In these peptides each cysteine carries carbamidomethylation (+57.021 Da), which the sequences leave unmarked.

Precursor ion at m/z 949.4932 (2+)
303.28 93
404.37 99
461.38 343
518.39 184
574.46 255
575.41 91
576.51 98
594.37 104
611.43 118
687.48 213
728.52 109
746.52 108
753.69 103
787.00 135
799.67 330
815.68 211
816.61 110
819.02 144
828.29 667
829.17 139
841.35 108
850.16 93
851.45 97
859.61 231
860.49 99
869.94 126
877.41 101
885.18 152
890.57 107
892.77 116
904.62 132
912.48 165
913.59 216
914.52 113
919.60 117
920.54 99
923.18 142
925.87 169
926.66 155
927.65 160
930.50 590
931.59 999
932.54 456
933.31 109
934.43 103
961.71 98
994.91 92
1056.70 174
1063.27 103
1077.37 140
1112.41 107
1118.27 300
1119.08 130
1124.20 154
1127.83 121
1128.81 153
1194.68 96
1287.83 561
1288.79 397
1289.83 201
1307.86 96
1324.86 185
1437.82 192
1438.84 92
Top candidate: DQGPNVCALQQILGTK(fo)K
Probability correct: 40%
Also possible: DQGPNVCALQQILGT(fo)KK (35%); DQGPNVCALQQILGTKK(fo) (15%)
From protein: Periostin (POSTN, Q15063); Position in protein: 38-54
Fragment matches, taking the likeliest candidate: {"y15++": 828.29, "y11": 1287.83, "y11 isotope": 1288.79, "y4": 461.38, "y14++": 799.67, "y5": 574.46, "y6": 687.48, "y7": 815.68, "b13": 1437.82, "b12": 1324.86, "y9": 1056.70, "y10": 1127.83, "b6": 611.43, "y7 isotope": 816.61, "b6-NH3": 594.37, "y3": 404.37, "b11-NH3": 1194.68, "y2": 303.28, "b13 isotope": 1438.84, "y5 isotope": 575.41}

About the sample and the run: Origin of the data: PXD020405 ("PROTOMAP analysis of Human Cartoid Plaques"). The analysed material came from Homo sapiens. The sample: material: carotid atherosclerotic plaque tissue; clinical group: carotid atherosclerosis; method: SDS-PAGE in-gel tryptic digest, label-free LC-MS/MS; fraction: gel band 7. The digestion used trypsin. Peptide fragmentation: CID. The fragment scans are low resolution (about ±0.5 m/z).